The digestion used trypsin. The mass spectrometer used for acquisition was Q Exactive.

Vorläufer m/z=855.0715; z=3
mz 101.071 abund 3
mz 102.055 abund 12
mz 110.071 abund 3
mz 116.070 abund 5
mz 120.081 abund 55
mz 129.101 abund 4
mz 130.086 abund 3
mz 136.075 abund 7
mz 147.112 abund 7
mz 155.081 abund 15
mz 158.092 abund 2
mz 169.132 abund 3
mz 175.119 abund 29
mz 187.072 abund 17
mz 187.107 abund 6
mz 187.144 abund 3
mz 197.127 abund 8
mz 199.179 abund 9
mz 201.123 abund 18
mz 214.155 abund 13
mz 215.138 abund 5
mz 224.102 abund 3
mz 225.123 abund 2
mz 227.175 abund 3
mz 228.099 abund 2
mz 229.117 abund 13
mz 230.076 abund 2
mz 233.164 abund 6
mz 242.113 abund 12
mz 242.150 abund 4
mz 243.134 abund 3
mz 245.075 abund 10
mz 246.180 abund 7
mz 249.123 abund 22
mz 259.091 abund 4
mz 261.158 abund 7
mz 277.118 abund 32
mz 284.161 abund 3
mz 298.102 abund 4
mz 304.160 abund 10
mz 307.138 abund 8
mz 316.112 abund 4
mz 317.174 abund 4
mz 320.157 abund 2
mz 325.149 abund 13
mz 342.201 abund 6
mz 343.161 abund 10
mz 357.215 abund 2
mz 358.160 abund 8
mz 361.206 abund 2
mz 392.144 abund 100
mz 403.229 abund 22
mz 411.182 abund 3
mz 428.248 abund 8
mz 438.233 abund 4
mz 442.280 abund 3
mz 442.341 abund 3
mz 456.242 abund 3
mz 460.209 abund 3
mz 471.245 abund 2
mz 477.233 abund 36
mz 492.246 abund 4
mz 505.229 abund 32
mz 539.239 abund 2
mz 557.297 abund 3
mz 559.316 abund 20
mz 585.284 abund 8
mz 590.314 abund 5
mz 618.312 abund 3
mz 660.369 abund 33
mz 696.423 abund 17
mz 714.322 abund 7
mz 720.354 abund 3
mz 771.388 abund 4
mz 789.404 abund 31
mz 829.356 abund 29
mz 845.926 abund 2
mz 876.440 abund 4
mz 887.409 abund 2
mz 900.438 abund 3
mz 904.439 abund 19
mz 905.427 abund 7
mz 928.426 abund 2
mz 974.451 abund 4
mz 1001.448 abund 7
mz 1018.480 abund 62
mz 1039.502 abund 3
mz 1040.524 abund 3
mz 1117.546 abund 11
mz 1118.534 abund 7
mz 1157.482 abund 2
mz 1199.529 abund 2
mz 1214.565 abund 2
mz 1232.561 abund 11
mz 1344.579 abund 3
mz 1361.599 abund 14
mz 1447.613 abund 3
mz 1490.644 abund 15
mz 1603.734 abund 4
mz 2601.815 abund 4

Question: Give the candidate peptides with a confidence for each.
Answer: FEDIIPGSTLEEDVNDETGVVER
Estimated confidence: 99%
Other possibilities: nothing close

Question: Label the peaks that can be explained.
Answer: 175.119 = y1; 304.160 = y2; 403.229 = y3; 559.316 = y5; 660.369 = y6; 789.404 = y7; 904.439 = y8; 1018.480 = y9; 1117.546 = y10; 1232.561 = y11; 1361.599 = y12; 1490.644 = y13; 1603.734 = y14; 277.118 = b2; 392.144 = b3; 505.229 = b4; 618.312 = b5; 158.092 = y1-NH3; 771.388 = y7-H2O; 887.409 = y8-NH3; 1001.448 = y9-NH3; 1214.565 = y11-H2O; 1344.579 = y12-NH3; 249.123 = a2; 477.233 = a4; 590.314 = a5; 155.081 = int PG; 187.144 = int TL-CO; 197.127 = int TL-H2O; 199.179 = int II-CO; 201.123 = int DI-CO; 215.138 = int TL; 224.102 = int PGS-H2O; 225.123 = int LE-H2O; 227.175 = int II; 229.117 = int DI; 230.076 = int ND; 242.113 = int PGS; 243.134 = int LE; 245.075 = int ED; 259.091 = int EE; 342.201 = int DII; 343.161 = int PGST; 357.215 = int TGVV; 358.160 = int EDI; 456.242 = int PGSTL; 471.245 = int EDII; 585.284 = int PGSTLE; 102.055 = immonium E; 120.081 = immonium F

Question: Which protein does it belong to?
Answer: DNA-directed RNA polymerase subunit beta' (rpoC, A0AA87NRH8, Treponema medium), residues 1051 to 1073.

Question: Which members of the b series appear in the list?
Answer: b2, b3, b4 and b5.

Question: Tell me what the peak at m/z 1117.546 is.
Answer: m/z 1117.546 is y10: the last 10 residues (VNDETGVVER), charge 1+.

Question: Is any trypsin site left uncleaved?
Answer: No.